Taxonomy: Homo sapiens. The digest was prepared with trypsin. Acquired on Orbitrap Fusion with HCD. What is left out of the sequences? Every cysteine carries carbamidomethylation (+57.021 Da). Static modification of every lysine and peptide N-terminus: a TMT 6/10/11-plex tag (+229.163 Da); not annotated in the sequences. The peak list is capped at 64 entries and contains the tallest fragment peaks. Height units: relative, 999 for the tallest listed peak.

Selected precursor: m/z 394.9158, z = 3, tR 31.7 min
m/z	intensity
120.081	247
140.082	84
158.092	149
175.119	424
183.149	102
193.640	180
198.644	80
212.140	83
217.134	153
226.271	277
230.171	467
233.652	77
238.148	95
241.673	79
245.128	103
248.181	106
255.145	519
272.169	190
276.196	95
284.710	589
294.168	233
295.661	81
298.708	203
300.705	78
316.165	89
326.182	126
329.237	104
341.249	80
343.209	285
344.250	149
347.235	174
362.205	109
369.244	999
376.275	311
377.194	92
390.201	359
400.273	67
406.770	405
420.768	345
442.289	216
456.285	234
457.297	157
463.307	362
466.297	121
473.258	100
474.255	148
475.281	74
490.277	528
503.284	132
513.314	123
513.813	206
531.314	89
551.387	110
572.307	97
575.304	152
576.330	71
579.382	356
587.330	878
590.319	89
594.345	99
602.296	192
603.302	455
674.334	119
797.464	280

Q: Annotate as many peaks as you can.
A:
120.08 → imm(F)
158.09 → y1-NH3
175.12 → y1
193.64 → b1 2+
217.13 → PF-CO internal
230.17 → intact tag
233.65 → b2-NH3 2+
245.13 → PF internal
255.15 → y2-NH3
272.17 → y2
294.17 → y5 2+
298.71 → b3 2+
316.17 → PFA internal
326.18 → y3-NH3
343.21 → y3
347.24 → b4 2+
420.77 → b5 2+
456.29 → b6 2+
466.30 → b2-NH3
490.28 → y4
579.38 → b3-NH3
587.33 → y5
797.46 → y7

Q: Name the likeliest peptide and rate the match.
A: RPLPFAPR
How sure: 0.99
Lower-ranked matches: none found

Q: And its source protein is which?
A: 182 kDa tankyrase-1-binding protein (TNKS1BP1, Q9C0C2), residues 95 to 102.

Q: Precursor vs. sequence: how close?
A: The calculated m/z is 394.9151, so the error is +1.7 ppm.

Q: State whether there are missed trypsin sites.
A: No, none.